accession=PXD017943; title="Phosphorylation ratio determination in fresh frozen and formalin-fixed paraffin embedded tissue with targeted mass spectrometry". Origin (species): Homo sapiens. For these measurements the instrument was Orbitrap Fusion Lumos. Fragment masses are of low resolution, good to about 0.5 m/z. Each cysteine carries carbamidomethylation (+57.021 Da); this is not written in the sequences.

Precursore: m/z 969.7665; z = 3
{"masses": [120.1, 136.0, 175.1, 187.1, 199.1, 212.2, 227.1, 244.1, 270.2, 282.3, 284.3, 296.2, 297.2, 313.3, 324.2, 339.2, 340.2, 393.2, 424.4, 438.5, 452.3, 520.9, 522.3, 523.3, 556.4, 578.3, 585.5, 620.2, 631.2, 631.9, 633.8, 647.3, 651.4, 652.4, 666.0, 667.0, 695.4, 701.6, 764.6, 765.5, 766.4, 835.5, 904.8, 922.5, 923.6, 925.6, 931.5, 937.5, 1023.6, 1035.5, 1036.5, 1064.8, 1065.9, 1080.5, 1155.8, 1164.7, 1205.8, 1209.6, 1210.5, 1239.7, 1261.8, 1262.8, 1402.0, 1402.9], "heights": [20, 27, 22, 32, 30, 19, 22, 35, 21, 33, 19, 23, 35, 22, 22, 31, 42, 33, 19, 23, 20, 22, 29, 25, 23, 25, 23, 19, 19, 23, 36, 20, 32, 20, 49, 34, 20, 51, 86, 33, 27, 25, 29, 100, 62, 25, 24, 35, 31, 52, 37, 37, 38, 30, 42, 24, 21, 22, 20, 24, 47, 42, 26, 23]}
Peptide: RLS[Phospho]LESEGAGEGAAAS[Phospho]PELSALEEAFR
Confidence: favoured
Close rivals: RLSLES[Phospho]EGAGEGAAAS[Phospho]PELSALEEAFR - outside chance
The fragments leave the site open.
Measured neutral mass: 2906.278 Da
Ions assigned under the best match: immonium F at 120.1, y1 at 175.1, b2 at 270.2, b3-H3PO4 at 339.2, b5(2+) at 340.2, y3 at 393.2, y4 at 522.3, b11-H3PO4(2+) at 556.4, b12(2+) at 633.8, y5 at 651.4, y12-H3PO4(2+) at 666.0, y13-H3PO4(2+) at 701.6, y6 at 764.6, y6 iso1 at 765.5, y7 at 835.5, y8 at 922.5, y8 iso1 at 923.6, b9-H3PO4 at 925.6, precursor-H3PO4(3+) at 937.5, b9 at 1023.6, y9 at 1035.5, y9 iso1 at 1036.5, b10 at 1080.5, y10 at 1164.7, b11 at 1209.6, b11 iso1 at 1210.5, b13-H3PO4 at 1239.7, y11 at 1261.8, y11 iso1 at 1262.8